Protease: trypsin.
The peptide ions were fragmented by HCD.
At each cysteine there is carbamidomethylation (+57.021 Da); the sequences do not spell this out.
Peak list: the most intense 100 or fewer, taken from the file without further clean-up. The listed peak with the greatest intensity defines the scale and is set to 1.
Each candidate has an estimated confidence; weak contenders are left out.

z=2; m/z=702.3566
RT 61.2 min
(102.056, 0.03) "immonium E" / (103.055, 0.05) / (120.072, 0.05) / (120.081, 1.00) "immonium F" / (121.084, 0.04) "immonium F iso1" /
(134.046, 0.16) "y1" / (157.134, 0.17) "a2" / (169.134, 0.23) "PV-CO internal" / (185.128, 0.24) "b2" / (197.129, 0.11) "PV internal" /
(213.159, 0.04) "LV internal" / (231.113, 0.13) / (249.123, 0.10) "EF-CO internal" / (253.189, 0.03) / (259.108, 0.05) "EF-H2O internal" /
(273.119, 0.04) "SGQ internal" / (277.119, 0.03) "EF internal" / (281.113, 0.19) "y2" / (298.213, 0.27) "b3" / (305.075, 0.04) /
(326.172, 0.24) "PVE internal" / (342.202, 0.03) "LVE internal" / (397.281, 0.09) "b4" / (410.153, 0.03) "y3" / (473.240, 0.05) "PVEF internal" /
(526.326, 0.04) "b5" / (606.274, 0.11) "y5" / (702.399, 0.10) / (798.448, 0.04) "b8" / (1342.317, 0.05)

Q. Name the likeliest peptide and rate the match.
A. AILVESGQPVEFD
How sure: very high, 99%

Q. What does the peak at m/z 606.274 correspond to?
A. m/z 606.274 corresponds to y5, i.e. the last 5 residues (PVEFD), charge 1+.